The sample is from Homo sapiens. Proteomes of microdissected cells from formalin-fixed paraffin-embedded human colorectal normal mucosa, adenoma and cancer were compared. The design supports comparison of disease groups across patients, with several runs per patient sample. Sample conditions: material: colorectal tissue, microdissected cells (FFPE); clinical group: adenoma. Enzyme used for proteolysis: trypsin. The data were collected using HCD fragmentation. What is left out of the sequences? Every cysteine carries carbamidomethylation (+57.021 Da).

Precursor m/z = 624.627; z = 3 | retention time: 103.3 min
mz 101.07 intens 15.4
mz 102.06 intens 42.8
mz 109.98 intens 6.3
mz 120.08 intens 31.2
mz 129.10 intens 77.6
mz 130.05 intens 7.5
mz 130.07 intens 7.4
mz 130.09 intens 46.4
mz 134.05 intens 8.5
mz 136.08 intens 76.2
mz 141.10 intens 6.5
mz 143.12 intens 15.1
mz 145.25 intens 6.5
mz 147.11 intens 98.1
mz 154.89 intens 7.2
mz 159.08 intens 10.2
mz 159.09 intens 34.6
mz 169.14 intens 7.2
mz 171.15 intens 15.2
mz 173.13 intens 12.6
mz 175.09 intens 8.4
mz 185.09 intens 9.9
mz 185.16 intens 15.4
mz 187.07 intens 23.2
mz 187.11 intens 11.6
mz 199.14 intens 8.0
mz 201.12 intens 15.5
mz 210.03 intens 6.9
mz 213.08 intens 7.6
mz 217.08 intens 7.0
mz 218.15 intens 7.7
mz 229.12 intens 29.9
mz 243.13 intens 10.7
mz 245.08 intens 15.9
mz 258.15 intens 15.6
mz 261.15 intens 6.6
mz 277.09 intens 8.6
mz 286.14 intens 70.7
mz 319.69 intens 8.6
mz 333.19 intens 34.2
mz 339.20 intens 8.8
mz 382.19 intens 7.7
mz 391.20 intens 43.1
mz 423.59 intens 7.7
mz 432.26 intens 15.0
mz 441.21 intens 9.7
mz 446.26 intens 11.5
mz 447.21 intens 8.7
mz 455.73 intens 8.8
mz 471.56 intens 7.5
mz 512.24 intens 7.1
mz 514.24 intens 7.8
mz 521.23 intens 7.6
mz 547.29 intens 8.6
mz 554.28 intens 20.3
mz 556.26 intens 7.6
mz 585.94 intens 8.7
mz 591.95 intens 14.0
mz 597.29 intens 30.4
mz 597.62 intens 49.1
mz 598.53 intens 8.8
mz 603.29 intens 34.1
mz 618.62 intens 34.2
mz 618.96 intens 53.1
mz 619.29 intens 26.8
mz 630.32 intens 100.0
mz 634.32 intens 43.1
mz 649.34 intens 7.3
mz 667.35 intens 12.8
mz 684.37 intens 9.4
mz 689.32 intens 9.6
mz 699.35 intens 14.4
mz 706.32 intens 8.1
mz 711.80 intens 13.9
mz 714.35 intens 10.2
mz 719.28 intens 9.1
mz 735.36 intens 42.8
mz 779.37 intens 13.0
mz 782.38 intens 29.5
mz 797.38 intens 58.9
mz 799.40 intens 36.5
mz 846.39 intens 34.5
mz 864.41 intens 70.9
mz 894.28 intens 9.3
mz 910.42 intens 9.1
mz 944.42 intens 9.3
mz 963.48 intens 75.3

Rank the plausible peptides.
QTRQGLDEM[Oxidation]YSDVWK (confidence 0.99)

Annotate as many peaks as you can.
| m/z | ion |
|---|---|
| 101.07 | a1 |
| 102.06 | imm E |
| 129.10 | y1-H2O |
| 130.09 | y1-NH3 |
| 136.08 | imm Y |
| 147.11 | y1 |
| 159.09 | imm W |
| 213.08 | b2-NH3 |
| 286.14 | internal GLD |
| 333.19 | y2 |
| 391.20 | b7-H2O²⁺ |
| 432.26 | y3 |
| 455.73 | b8-H2O²⁺ |
| 547.29 | y4 |
| 554.28 | b5-NH3 |
| 603.29 | precursor-CH4SO³⁺ |
| 618.62 | precursor-H2O³⁺ |
| 634.32 | y5 |
| 667.35 | b6-NH3 |
| 684.37 | b6 |
| 711.80 | b12-H2O²⁺ |
| 779.37 | y6-H2O |
| 782.38 | b7-NH3 |
| 797.38 | y6 |
| 799.40 | b7 |
| 910.42 | b8-H2O |
| 944.42 | y7 |

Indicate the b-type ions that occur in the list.
b6 and b7.

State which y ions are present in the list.
y1, y2, y3, y4, y5, y6 and y7.

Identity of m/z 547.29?
Ion: y4. m/z: 547.29. Corresponds to the last 4 residues (DVWK), charge 1+.

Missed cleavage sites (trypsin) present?
The chain stayed uncut after R3, which makes 1.